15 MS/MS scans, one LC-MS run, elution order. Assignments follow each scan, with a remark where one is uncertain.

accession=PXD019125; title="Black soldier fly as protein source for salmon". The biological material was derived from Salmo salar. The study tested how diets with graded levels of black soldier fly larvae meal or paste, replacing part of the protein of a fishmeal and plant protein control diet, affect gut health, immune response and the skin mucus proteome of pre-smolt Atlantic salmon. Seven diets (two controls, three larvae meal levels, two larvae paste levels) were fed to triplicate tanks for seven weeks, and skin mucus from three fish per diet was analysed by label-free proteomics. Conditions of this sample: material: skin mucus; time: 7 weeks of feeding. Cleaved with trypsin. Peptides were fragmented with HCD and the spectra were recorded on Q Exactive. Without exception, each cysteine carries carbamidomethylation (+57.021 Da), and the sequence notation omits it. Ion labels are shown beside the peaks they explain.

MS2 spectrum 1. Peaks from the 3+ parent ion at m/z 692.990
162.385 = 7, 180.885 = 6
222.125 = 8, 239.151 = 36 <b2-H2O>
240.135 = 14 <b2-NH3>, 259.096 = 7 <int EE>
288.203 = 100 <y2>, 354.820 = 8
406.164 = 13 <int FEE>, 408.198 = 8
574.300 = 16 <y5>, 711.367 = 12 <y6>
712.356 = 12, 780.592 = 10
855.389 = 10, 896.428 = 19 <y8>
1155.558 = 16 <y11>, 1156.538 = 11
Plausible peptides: {"QKFEEMQSTAGQHGNDLR with an M+1 precursor": "90%"}
Formula: C85H134N28O31S; Matched intensity: 74%; Observed mass: 2075.948 Da (M+1 peak)

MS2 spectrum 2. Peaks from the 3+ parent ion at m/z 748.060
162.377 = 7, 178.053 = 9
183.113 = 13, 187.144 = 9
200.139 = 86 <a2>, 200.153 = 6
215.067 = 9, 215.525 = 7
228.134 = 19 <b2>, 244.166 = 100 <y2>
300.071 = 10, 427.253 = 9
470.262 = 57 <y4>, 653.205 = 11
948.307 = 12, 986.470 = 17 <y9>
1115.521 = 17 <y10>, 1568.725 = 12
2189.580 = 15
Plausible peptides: {"NLEDAKKITIENDSSLPEPK with an M+1 precursor": "90%"}
Formula: C96H161N25O36; Matched intensity: 70%; Observed mass: 2241.158 Da (M+1 peak)

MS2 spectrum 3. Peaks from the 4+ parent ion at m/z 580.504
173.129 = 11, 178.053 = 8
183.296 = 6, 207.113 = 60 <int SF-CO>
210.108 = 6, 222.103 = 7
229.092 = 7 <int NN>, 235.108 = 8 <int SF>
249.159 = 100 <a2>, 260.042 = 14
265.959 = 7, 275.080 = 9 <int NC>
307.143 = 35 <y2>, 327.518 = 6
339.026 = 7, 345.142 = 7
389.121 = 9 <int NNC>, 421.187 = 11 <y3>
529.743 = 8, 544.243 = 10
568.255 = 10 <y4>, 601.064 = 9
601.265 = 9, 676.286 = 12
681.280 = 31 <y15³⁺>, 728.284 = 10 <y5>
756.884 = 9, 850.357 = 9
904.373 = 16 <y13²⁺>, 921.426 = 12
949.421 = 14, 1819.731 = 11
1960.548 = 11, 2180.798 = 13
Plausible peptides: {"YISFEDRQWHNNCFNCK with an M+1 precursor": "90%"}
Formula: C101H140N30O30S2; Matched intensity: 60%; Observed mass: 2317.987 Da (M+1 peak)

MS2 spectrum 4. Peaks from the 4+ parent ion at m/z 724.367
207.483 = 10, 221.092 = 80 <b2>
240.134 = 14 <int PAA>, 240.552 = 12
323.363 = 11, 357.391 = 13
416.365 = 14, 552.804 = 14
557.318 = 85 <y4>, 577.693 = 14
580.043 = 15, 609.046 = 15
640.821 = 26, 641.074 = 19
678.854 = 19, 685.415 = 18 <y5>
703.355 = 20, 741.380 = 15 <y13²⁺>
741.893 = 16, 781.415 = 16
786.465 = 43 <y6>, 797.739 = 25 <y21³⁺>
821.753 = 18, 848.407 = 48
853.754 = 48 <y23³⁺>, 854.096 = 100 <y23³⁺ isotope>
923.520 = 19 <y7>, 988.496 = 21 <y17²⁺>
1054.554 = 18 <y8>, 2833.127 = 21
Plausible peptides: {"GYLPAASEKHGNWGAGLEMHTKPWVR with an M+2 precursor": "90%"}
Formula: C131H194N38O35S; Matched intensity: 60%; Observed mass: 2893.439 Da (M+2 peak)

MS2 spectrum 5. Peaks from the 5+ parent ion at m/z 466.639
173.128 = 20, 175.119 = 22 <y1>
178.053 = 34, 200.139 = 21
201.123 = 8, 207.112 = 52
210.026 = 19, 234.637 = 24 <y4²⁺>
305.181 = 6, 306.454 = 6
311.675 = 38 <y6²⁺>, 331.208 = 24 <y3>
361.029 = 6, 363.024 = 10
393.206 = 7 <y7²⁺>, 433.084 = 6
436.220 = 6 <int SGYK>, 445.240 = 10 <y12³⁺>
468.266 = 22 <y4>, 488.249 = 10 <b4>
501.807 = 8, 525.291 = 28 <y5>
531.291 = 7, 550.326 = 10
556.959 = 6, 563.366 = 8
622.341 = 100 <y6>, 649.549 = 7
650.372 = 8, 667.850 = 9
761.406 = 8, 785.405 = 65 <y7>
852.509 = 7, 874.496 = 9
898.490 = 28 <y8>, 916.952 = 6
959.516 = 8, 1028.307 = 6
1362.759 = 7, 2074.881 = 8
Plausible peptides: {"MKVELCSFSGYKIYPGHGVR with an M+1 precursor": "90%"}
Formula: C105H162N28O28S2; Matched intensity: 55%; Observed mass: 2328.159 Da (M+1 peak)

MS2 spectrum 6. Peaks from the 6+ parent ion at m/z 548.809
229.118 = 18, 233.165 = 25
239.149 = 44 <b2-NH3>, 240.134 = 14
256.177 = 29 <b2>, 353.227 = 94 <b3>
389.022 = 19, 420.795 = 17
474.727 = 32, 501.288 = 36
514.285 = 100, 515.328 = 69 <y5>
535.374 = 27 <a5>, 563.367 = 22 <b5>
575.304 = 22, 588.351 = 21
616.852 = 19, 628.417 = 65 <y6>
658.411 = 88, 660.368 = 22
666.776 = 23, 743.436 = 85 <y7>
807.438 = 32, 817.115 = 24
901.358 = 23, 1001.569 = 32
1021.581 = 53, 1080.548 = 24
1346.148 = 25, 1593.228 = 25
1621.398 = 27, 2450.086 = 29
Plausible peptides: {"VRPPLEQTRPLQDSADRLQDVKDIAAVVR with an M+2 precursor": "60%"}
Observed mass: 3286.810 Da (M+2 peak)

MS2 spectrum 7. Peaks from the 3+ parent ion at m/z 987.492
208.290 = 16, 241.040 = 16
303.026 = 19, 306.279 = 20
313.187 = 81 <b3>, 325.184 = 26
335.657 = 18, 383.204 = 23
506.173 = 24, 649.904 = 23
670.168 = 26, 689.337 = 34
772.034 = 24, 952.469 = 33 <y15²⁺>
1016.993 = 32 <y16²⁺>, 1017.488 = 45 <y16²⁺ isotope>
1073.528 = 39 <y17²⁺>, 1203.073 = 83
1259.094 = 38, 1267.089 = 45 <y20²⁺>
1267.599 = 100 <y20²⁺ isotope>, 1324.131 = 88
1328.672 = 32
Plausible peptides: {"IAQLEEELEEEQCNTELVNDRLKR with an M+2 precursor": "60%"}
Observed mass: 2959.454 Da (M+2 peak)

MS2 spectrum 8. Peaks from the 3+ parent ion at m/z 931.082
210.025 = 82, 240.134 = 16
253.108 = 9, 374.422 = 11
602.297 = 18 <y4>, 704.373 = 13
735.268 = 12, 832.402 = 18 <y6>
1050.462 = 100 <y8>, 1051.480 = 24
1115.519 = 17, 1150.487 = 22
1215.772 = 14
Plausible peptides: {"KMCAAEAAVSDDSFEKSMMVYYTR with an M+1 precursor": "60%"}
Observed mass: 2790.224 Da (M+1 peak)

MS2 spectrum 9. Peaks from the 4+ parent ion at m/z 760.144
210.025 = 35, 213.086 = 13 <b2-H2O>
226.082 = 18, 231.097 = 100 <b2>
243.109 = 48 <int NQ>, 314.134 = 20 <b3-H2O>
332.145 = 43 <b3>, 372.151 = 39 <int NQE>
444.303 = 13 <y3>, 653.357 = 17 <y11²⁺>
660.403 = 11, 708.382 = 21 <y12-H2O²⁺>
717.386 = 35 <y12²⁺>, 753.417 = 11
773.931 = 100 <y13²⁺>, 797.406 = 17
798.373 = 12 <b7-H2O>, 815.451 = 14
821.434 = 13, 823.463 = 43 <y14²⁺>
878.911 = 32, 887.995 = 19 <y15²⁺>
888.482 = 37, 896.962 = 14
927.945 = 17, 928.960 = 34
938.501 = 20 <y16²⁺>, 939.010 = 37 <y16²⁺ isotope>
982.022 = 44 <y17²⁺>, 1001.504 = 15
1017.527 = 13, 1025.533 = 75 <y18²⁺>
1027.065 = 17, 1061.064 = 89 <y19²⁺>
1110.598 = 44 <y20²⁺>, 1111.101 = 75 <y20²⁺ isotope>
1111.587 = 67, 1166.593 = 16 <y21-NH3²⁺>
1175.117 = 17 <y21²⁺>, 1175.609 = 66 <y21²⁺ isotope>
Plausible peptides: {"TETLNQEVASSTEVLQTSKSEISEIRR with an M+2 precursor": "98%"}
Formula: C125H215N37O50; Matched intensity: 73%; Observed mass: 3036.547 Da (M+2 peak)

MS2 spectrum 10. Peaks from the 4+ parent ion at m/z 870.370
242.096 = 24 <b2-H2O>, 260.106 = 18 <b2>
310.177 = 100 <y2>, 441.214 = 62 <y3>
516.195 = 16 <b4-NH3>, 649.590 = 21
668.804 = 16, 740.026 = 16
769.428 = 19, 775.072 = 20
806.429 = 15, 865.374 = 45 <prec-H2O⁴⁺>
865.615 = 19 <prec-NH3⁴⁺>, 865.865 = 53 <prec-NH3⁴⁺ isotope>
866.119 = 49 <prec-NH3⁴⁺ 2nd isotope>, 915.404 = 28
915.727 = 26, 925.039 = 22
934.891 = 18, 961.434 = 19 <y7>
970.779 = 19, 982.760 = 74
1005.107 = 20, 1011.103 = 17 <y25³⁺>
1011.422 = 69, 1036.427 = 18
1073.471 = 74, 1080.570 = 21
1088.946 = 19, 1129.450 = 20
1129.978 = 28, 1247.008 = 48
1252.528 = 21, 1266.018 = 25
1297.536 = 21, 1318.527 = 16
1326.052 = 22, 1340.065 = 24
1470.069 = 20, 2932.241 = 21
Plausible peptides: {"QMWSSDTAGQRDAYRLCMQDDCNFVMYK with an M+2 precursor": "55%"}
Observed mass: 3477.451 Da (M+2 peak)

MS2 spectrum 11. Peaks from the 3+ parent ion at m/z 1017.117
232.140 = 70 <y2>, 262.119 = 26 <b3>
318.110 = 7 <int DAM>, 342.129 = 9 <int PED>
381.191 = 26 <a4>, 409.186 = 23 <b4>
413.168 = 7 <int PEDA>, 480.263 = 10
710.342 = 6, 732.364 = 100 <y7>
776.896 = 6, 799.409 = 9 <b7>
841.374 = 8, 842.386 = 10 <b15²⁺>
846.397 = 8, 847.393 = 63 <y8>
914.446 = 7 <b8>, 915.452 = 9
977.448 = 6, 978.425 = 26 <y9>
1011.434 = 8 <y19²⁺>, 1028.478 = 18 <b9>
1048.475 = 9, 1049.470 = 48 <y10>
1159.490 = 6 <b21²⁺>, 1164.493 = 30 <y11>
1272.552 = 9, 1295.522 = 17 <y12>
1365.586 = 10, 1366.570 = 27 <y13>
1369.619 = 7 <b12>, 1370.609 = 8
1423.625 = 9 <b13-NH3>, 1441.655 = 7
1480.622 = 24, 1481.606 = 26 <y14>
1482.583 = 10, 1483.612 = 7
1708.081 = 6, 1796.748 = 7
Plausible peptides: {"GFGFVKYDNPEDAKDAMDAMN[+0.9840]GQSLDGR": "99%"}
Formula: C129H193N35O47S2; Matched intensity: 80%; Observed mass: 3048.329 Da

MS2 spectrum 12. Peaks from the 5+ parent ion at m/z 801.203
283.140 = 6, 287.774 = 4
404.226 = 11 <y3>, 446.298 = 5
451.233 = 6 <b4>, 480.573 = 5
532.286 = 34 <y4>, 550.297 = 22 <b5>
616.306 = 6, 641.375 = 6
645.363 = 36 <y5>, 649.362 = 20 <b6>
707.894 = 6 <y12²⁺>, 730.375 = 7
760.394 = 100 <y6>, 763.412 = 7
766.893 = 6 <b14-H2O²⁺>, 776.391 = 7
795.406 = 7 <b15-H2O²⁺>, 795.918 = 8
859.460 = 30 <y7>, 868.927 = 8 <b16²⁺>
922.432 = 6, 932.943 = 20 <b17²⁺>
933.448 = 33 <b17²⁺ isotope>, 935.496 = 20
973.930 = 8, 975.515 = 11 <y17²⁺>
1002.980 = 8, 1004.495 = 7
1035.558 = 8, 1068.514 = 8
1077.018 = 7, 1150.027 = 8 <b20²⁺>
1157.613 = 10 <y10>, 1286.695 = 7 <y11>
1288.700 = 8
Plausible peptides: {"AIEHVVKQEGGCLEGEQWTFLSSKEANLVDLQQTR with an M+2 precursor": "85%"}
Formula: C173H275N49O58S; Matched intensity: 73%; Observed mass: 4000.979 Da (M+2 peak)

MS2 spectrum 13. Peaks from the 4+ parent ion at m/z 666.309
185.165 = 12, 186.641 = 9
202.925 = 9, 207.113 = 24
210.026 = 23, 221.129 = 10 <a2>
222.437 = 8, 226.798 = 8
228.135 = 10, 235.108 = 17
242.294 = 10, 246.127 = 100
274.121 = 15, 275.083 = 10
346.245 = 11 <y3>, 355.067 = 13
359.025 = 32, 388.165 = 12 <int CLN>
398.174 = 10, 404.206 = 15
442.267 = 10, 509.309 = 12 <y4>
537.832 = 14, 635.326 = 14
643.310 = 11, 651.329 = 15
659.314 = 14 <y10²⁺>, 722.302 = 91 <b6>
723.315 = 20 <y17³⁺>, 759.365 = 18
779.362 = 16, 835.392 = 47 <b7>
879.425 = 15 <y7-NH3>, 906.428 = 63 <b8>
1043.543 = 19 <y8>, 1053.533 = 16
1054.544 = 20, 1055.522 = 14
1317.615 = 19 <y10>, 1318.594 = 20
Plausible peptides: {"FTSRDDLAYCLNCFCNLYAKK with an M+3 precursor": "90%"}
Formula: C116H175N31O35S3; Matched intensity: 40%; Observed mass: 2661.207 Da (M+3 peak)

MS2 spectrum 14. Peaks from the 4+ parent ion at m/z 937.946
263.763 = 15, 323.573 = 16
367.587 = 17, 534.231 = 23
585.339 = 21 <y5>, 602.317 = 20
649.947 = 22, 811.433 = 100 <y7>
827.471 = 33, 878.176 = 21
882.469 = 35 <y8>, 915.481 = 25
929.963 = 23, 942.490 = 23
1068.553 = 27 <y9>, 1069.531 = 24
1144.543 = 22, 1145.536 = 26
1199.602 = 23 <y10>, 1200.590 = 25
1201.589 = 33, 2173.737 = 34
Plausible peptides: {"YALYDCSWESKDSPKEDLVFIMWAPEHSTIK with an M+3 precursor": "60%"}
Observed mass: 3747.755 Da (M+3 peak)

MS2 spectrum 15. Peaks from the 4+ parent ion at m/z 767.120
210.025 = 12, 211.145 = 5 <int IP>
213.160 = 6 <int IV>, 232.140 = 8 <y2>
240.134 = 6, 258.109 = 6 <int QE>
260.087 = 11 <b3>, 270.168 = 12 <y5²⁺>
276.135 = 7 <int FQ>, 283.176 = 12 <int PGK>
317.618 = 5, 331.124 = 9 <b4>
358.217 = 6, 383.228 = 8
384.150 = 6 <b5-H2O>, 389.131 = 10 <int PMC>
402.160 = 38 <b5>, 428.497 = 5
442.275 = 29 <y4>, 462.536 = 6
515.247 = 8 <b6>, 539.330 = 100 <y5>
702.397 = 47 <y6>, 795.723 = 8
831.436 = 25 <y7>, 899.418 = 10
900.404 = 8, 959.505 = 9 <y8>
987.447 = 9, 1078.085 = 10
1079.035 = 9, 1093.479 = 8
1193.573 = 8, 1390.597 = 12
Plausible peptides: {"SGDAAIVDMIPGKPMCVESFQEYPPLGR with an M+1 precursor": "90%"}
Formula: C134H210N34O42S3; Matched intensity: 73%; Observed mass: 3064.451 Da (M+1 peak)